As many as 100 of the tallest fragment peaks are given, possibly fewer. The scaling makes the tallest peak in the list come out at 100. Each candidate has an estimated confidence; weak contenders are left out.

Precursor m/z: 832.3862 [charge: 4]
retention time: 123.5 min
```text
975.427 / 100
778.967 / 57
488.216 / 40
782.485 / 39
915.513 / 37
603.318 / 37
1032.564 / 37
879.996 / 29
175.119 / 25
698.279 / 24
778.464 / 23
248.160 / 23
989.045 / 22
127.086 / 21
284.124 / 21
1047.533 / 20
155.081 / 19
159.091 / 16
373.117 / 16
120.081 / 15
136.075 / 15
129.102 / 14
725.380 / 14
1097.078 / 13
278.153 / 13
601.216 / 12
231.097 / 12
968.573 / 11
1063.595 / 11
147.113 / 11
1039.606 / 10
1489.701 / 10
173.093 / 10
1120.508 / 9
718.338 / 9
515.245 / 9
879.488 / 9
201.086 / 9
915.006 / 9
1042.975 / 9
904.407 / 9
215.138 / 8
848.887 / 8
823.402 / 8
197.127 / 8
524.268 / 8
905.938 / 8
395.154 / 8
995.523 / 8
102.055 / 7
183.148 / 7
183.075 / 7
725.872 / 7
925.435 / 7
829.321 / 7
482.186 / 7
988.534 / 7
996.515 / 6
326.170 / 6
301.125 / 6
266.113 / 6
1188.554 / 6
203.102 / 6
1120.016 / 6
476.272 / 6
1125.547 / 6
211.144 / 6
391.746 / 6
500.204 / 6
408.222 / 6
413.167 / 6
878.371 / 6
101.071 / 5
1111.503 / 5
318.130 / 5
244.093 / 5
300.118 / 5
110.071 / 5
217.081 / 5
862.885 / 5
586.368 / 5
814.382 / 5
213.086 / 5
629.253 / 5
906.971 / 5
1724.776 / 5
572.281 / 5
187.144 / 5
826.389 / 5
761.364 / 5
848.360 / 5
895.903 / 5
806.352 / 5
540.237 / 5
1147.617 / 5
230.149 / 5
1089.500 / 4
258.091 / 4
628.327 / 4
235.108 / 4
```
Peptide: GPPGVEDAEDKC[+57.0215]ENIITIENGIPC[+57.0215]DPLDMK
Probability correct: 90%
Next best: nothing close
Chemical formula: C139H224N36O52S3
Monoisotopic mass: 3325.5152 Da
Mass error: +0.1 ppm
Matched intensity: 31%
Bonds covered: 11 of 29
From protein: Collectrin (Cltrn, Q9ESG4)
Neutral mass: 3325.516 Da
Interpreted peaks:
  102.06 imm. E
  127.09 a2
  129.10 y1-18
  147.11 y1
  155.08 b2
  278.15 y2
  326.17 internal DPL
  373.12 internal PC[+57.0215]D
  408.22 b5
  488.22 y8^2
  603.32 y5
  698.28 internal PC[+57.0215]DPLD
  718.34 y6
  806.35 b15^2
  862.89 b16^2
  878.37 y7
  904.41 b17-18^2
  975.43 y8
  1111.50 b21-17^2
  1120.02 b21^2
  1120.51 b21^2 13C
  1724.78 b16

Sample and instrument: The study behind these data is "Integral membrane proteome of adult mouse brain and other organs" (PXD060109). Sample: Mus musculus. Sample conditions: genotype: wild type; material: kidney; extract: integral membrane fraction (carbonate-extracted); time: adult. Digestion was done with trypsin.